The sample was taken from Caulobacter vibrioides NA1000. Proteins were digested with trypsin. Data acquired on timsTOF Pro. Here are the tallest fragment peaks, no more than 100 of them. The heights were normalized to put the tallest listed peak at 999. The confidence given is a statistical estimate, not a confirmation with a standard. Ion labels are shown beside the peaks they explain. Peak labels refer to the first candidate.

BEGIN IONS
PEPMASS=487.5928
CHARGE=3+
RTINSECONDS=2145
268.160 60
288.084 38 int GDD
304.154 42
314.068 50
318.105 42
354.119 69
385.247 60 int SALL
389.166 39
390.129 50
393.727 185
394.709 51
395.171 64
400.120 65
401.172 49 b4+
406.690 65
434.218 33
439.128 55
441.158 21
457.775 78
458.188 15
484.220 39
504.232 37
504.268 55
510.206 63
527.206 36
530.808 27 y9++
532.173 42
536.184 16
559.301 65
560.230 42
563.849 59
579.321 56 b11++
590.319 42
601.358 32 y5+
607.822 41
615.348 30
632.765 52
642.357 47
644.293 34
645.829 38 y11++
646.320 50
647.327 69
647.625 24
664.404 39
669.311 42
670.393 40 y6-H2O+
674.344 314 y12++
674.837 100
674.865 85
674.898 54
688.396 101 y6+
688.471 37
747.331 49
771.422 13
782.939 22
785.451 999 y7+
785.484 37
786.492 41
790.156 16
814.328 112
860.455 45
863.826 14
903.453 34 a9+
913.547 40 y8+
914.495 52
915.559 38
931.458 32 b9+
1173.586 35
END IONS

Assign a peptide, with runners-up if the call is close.
LGDDFKPSALLER 0.99